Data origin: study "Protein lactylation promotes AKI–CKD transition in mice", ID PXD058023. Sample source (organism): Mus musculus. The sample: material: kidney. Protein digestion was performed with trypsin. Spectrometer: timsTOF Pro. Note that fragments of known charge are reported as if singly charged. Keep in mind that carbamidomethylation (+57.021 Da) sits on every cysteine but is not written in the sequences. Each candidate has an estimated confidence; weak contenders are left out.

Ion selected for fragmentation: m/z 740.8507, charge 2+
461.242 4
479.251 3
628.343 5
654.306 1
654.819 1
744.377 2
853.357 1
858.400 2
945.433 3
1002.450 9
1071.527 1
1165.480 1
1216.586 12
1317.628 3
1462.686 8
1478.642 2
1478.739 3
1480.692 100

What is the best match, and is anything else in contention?
YTK(hib)GSDDPDQIR - high

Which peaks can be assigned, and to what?
628.343 [y5], 858.400 [y7], 945.433 [y8], 1002.450 [y9], 1216.586 [y10], 1317.628 [y11], 479.251 [b3], 853.357 [b7], 461.242 [b3-H2O], 1480.692 [prec]

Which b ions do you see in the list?
b3 and b7.

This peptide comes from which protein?
Carboxylesterase 1F (Ces1f, Q91WU0), residues 401 to 412.

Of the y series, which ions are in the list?
y5, y7, y8, y9, y10 and y11.

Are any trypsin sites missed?
Zero missed sites.